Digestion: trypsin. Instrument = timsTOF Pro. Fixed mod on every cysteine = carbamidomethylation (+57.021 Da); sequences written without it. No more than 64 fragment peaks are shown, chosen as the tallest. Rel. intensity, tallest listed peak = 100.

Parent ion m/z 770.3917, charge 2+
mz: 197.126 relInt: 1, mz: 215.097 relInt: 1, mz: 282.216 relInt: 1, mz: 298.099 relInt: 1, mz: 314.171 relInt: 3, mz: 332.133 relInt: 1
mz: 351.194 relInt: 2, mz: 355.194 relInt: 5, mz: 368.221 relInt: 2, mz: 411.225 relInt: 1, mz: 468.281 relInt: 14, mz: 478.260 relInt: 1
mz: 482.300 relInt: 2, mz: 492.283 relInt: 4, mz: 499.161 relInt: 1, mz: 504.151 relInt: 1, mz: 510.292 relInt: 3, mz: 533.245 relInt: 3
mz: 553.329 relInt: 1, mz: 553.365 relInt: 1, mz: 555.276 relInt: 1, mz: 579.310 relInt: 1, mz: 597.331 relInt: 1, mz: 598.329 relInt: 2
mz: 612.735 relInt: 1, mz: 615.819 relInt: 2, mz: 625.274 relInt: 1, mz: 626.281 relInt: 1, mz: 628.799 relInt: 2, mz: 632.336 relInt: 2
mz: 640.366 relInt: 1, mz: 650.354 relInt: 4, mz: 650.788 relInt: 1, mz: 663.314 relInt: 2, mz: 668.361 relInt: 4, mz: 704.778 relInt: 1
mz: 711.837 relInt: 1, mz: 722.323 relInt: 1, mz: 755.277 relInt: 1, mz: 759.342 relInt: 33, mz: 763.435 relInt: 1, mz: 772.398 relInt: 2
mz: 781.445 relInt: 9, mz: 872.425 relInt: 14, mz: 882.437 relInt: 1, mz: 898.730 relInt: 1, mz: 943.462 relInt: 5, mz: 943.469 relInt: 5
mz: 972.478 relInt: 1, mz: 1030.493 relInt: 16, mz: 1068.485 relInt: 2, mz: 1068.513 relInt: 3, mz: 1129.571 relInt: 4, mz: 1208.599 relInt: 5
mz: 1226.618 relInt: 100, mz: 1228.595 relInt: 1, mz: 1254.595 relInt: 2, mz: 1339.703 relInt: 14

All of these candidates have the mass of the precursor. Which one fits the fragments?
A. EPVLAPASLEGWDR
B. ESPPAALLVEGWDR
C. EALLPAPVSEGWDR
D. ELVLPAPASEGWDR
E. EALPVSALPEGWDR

E = EALPVSALPEGWDR. Matched ions (b and y): 3 for A, 1 for B, 4 for C, 1 for D and 13 for E.

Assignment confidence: 99%
Matched peaks: 314.171 -> b3+ | 355.194 -> internal PVSA | 411.225 -> b4+ | 468.281 -> internal PVSAL | 482.300 -> a5+ | 492.283 -> b5-H2O+ | 510.292 -> b5+ | 533.245 -> y4+ | 579.310 -> b6-H2O+ | 640.366 -> a7+ | 650.354 -> b7-H2O+ | 668.361 -> b7+ | 759.342 -> y6+ | 763.435 -> b8-H2O+ | 781.445 -> b8+ | 872.425 -> y7+ | 943.462 -> y8+ | 1030.493 -> y9+ | 1129.571 -> y10+ | 1208.599 -> y11-H2O+ | 1226.618 -> y11+ | 1339.703 -> y12+